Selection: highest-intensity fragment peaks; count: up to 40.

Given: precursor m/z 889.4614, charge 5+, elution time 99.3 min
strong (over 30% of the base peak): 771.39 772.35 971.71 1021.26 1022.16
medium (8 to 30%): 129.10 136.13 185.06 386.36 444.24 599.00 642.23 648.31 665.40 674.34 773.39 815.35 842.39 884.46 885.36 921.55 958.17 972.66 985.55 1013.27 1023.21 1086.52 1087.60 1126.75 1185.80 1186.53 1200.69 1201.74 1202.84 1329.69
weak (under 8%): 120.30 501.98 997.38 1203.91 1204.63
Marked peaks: -
Plausible peptides: no reliable match
Measured neutral mass: 4442.271 Da

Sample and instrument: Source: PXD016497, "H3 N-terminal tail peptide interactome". This one is from Xenopus laevis. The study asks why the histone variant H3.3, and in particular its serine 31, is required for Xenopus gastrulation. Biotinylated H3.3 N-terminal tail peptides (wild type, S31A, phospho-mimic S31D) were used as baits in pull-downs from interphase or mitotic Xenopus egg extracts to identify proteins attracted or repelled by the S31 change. Protease for the digest: trypsin. Instrument and fragmentation method: Orbitrap Fusion, HCD. Fragment m/z values are accurate only to about 0.5.